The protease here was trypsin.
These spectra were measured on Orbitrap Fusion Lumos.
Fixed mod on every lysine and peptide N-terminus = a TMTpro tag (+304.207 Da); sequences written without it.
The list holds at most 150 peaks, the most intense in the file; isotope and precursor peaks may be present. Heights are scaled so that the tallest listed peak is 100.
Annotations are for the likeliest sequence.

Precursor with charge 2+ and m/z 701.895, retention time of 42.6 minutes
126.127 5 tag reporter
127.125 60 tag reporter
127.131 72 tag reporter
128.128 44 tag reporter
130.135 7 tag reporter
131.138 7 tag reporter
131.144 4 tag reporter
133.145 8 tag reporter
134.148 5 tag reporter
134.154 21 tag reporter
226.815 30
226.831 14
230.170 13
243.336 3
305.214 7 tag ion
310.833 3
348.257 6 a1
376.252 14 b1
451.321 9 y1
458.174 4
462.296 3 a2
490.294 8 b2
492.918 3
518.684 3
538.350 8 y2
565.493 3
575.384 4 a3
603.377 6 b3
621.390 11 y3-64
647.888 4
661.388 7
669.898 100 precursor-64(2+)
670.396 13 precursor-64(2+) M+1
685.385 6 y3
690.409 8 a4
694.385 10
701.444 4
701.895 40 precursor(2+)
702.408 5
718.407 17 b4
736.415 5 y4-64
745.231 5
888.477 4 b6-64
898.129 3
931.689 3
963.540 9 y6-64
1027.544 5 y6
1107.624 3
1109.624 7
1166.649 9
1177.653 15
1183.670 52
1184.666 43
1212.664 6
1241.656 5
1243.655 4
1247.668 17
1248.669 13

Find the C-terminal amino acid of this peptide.
K (lysine).

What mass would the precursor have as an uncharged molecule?
1401.775 Da. Working: subtract the proton mass 1.00728 from the m/z, then multiply by 2.

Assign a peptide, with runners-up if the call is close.
ANLDM[+15.9949]SK [confident]

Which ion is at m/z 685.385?
The ion at m/z 685.385 is y3, corresponding to the last 3 residues (MSK), charge 1+.